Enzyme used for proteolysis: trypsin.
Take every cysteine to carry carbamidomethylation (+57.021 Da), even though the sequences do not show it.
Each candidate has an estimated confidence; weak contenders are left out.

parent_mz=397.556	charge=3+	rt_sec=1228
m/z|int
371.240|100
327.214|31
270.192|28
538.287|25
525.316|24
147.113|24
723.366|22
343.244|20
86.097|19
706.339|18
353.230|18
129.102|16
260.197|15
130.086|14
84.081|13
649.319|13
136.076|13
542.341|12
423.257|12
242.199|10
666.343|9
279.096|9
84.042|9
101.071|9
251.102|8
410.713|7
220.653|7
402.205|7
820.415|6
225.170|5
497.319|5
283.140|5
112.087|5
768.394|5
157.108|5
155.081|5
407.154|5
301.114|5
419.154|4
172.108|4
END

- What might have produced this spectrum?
  RLTPGQDYLK
ID confidence: 99%

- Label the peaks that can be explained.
  371.240: b3, 270.192: b2, 538.287: y4, 525.316: b5, 147.113: y1, 723.366: y6, 343.244: a3, 86.097: Imm-L/I, 706.339: y6-NH3, 353.230: b3-H2O, 129.102: y1-H2O, 260.197: y2, 130.086: y1-NH3, 84.081: Imm-K-NH3, 649.319: y5-NH3, 136.076: Imm-Y, 423.257: y3, 242.199: a2, 666.343: y5, 279.096: int. DY, 101.071: Imm-Q, 251.102: int. DY-CO, 410.713: y7^2+, 820.415: y7, 497.319: a5, 283.140: int. PGQ, 112.087: Imm-R-NH3, 768.394: b7, 155.081: int. PG, 407.154: int. QDY, 301.114: int. GQD